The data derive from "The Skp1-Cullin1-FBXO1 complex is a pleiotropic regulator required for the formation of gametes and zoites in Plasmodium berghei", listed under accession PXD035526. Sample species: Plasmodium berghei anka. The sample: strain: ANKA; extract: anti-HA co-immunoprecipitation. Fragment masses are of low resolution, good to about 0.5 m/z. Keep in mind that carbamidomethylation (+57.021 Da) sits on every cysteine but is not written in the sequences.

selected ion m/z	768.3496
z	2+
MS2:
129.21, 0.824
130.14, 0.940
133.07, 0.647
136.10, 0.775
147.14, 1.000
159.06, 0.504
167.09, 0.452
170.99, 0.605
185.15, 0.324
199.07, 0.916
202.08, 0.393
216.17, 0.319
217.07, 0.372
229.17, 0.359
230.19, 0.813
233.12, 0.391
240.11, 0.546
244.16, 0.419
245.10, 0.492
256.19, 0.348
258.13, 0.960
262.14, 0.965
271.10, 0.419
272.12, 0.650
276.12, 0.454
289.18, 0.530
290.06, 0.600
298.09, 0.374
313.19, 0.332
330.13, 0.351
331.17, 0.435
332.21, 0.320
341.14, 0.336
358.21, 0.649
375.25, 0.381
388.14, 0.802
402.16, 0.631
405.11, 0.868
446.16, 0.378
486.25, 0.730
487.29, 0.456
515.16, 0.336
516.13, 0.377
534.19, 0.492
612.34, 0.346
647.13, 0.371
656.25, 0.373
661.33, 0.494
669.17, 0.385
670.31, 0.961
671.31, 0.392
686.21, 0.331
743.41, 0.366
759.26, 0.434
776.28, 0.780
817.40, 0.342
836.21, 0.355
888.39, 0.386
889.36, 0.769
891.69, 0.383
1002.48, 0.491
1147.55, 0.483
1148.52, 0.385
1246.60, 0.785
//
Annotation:
ion	m/z
y1	147.14
a2	262.14
b3	405.11
y11	1246.60
y7	776.28
y8	889.36
a1	133.07
b2	290.06
y6	661.33
b4	534.19
y9	1002.48
y2	276.12
y6++	331.17
parent-H2O++	759.26
y3	375.25
y4	446.16
b4-H2O	516.13
b5	647.13
Interpretation: CEDELIDTNAVEK
P(correct): 99%
Chemical formula: C62H102N16O27S
Error: +1.7 ppm
Share of listed intensity explained: 32%
Cleavages seen: 10 of 12
Neutral mass: 1534.685 Da